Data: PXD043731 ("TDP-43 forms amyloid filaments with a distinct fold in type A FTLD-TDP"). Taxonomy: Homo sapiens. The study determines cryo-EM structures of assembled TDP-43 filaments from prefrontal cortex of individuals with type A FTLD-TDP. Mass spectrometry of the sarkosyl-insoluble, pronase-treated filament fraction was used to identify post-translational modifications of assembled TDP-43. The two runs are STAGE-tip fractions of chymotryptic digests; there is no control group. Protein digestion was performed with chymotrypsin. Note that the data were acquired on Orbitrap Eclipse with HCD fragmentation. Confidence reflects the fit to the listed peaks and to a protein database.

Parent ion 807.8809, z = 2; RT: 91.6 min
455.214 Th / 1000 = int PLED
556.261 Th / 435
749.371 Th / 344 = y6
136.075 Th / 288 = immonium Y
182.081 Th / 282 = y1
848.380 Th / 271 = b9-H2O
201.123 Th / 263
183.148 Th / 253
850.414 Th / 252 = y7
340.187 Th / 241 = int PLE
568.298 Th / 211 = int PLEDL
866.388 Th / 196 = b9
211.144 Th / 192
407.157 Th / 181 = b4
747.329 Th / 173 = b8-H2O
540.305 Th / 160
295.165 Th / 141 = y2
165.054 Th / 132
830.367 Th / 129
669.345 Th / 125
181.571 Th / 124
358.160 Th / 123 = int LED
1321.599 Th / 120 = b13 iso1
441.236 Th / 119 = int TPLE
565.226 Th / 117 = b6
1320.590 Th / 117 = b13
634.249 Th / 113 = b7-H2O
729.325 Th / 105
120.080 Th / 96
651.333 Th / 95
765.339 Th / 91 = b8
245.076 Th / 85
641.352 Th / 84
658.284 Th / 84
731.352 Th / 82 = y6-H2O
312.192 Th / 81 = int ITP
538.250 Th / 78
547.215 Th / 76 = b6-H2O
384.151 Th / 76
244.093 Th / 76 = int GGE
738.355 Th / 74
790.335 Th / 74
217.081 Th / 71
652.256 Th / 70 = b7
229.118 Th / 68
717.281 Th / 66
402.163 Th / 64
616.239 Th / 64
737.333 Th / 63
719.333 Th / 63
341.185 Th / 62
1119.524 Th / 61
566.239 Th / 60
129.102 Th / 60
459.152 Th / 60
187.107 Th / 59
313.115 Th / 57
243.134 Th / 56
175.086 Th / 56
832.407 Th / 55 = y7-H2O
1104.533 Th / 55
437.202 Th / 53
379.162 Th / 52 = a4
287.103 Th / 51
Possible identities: {"YGGESASITPLEDLY": "high, 99%"}
Elemental formula: C72H107N15O27; Theoretical neutral mass: 1613.7461 Da; Bonds covered: 7 of 14; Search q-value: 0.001; Organism: Homo sapiens; Neutral mass: 1613.747 Da; Order not fixed by the main ion series: Y1-E4, S5-A6, P10-D13